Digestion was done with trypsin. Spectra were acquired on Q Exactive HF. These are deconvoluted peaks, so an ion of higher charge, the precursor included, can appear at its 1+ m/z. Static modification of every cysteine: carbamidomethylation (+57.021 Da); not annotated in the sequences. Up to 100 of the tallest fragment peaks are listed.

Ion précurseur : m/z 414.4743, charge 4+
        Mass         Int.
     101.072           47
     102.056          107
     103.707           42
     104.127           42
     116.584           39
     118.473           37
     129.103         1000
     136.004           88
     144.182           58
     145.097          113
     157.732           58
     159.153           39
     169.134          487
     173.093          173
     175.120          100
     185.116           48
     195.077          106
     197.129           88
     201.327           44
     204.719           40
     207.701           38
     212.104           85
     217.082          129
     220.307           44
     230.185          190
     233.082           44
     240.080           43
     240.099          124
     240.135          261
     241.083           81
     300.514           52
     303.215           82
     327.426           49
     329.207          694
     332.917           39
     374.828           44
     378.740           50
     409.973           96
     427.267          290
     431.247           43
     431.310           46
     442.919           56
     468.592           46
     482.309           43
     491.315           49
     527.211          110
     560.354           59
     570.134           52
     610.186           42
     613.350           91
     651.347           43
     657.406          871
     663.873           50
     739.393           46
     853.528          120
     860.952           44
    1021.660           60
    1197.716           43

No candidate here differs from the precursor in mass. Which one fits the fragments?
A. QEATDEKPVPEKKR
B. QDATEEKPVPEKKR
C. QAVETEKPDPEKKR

Option A, QEATDEKPVPEKKR.

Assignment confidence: 99%
Annotated peaks:
101.072 → a(1)+
102.056 → E immonium
145.097 → internal AT-CO
169.134 → internal PV-CO
173.093 → internal AT
175.120 → y(1)+
197.129 → internal PV
217.082 → internal TD
240.099 → b(2)-H2O+
241.083 → b(2)-NH3+
303.215 → y(2)+
329.207 → y(5)++
378.740 → y(6)++
409.973 → parent-H2O++++
427.267 → y(7)++
431.310 → y(3)+
442.919 → y(11)+++
482.309 → y(8)-H2O++
491.315 → y(8)++
527.211 → b(5)-H2O+
560.354 → y(4)+
613.350 → y(10)++
657.406 → y(5)+
663.873 → y(11)++
853.528 → y(7)+